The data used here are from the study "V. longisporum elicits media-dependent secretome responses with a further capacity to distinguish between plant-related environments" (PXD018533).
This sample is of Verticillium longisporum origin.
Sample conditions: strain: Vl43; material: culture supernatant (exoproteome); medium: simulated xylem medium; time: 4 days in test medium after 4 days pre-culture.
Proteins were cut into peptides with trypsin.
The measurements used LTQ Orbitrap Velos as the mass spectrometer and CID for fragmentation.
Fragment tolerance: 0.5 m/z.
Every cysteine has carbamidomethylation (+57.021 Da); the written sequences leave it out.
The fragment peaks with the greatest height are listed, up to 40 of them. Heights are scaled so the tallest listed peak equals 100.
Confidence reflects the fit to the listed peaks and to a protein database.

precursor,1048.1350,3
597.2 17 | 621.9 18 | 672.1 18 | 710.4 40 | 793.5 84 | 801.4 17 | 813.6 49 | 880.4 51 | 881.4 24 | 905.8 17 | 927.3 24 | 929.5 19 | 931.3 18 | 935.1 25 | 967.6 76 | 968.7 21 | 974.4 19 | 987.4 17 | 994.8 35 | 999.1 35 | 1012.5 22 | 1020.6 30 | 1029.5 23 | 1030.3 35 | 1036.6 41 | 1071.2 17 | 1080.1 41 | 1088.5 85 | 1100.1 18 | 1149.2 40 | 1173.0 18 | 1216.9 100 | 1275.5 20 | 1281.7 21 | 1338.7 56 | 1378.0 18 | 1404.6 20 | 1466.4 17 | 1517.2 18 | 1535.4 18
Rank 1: APNAIGWSFTTQNEGPEM[+15.9949]DISSPDFVCR (0.90)
Mods: oxidation on M18; Molecular formula: C135H200N36O47S2; Share of listed intensity explained: 58%; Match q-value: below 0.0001; Order taken from the database: A1-I5, G6-W7, S8-F9, N13-E14, G15-E17, D19-I20, P23-D24, F25-V26, C27-R28
Assigned peaks: y11++ at 672.1, b7+ at 710.4, y6+ at 793.5, y14++ at 813.6, y7+ at 880.4, y7+ isotope at 881.4, y16++ at 935.1, y8+ at 967.6, y8+ isotope at 968.7, b18++ at 974.4, y17++ at 999.1, b20++ at 1088.5, y19++ at 1100.1, y21++ at 1216.9, b24++ at 1281.7, y23++ at 1338.7, b26++ at 1404.6